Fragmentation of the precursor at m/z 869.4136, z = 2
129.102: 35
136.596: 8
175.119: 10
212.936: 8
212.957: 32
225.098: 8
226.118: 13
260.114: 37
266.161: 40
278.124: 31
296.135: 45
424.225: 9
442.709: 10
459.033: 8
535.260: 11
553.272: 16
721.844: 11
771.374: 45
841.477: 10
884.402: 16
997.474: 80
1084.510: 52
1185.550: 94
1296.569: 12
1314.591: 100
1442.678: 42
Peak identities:
y1: 175.119
y7: 771.374
y9: 997.474
y10: 1084.510
y11: 1185.550
y12: 1314.591
y13: 1442.678
y13++: 721.844
b3: 296.135
b4: 424.225
b5: 553.272
y12-H2O: 1296.569
b3-H2O: 278.124
b5-H2O: 535.260
internal SH: 225.098
internal HK: 266.161
Interpretation: ASHKETSPESAGFFSR (90%)
Elemental formula: C75H112N22O26
Error: +0.5 ppm
Explained intensity: 77%
Cleavages seen: 7 of 15
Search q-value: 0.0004
Measured neutral mass: 1736.813 Da
Residues the ladder does not order: A1-H3, P8-E9, S10-S15

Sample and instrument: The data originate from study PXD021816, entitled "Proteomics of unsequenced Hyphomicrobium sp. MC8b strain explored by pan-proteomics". The analysed material came from Hyphomicrobium sp. MC8b. Recorded for this sample: strain: MC8b; material: cells; medium: mineral minimal medium; time: exponential phase; genome: PRJEB40967. The proteins were cleaved with trypsin. Instrument of acquisition: Q Exactive HF.